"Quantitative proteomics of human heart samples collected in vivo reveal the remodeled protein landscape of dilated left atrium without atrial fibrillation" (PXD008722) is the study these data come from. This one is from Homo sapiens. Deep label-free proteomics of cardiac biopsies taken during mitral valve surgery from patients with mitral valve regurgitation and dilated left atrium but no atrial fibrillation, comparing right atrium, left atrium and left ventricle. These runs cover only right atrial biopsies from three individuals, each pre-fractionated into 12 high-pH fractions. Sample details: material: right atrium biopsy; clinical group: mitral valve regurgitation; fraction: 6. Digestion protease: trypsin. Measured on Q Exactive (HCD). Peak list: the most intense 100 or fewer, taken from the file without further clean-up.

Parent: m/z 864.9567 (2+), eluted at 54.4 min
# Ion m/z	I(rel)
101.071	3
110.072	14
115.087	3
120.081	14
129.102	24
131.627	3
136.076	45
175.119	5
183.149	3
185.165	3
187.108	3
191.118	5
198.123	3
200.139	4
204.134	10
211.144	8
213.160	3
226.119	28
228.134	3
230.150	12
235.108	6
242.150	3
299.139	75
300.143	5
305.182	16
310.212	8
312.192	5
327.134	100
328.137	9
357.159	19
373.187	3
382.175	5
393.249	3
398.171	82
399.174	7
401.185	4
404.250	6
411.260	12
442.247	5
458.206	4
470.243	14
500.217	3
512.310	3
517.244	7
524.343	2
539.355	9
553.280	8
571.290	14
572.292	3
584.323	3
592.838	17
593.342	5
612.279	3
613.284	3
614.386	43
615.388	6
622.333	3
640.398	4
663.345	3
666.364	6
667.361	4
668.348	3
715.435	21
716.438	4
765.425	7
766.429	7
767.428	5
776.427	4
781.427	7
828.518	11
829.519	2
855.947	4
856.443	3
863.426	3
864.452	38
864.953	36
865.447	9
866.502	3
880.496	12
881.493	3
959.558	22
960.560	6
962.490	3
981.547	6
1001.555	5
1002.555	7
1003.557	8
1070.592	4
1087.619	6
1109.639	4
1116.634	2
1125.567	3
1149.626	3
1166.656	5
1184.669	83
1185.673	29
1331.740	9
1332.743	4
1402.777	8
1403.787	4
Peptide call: YYAFPQMITPLVTKG - very strong
Modified residues: none; Formula: C83H125N17O21S; Monoisotopic mass: 1727.8957 Da; Share of listed intensity explained: 77%; Cleavages seen: 11 of 14; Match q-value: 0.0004; Observed mass: 1727.899 Da; Stretches of unproven order: P10-L11, K14-G15
Ions assigned:
101.071: imm(Q)
120.081: imm(F)
136.076: imm(Y)
183.149: internal PL-CO
185.165: internal LV-CO
187.108: y2-NH3
198.123: internal PQ-CO
204.134: y2
211.144: internal PL
213.160: internal LV
226.119: internal PQ
230.150: internal TK
235.108: internal YA
299.139: a2
300.143: a2 isotope
305.182: y3
310.212: internal PLV
312.192: internal ITP
327.134: b2
328.137: b2 isotope
357.159: internal PQM
373.187: internal FPQ
382.175: internal YAF
398.171: b3
399.174: b3 isotope
404.250: y4
411.260: internal TPLV
470.243: internal PQMI
539.355: internal PLVTK
571.290: internal PQMIT
572.292: internal PQMIT isotope
584.323: y11-NH3^2
592.838: y11^2
593.342: y11^2 isotope
614.386: y6
615.388: y6 isotope
668.348: internal PQMITP
715.435: y7
716.438: y7 isotope
828.518: y8
829.519: y8 isotope
855.947: precursor-H2O^2
856.443: precursor-H2O^2 isotope
864.953: precursor^2
865.447: precursor^2 isotope
959.558: y9
960.560: y9 isotope
1070.592: y10-NH3
1087.619: y10
1166.656: y11-H2O
1184.669: y11
1185.673: y11 isotope
1331.740: y12
1332.743: y12 isotope
1402.777: y13
1403.787: y13 isotope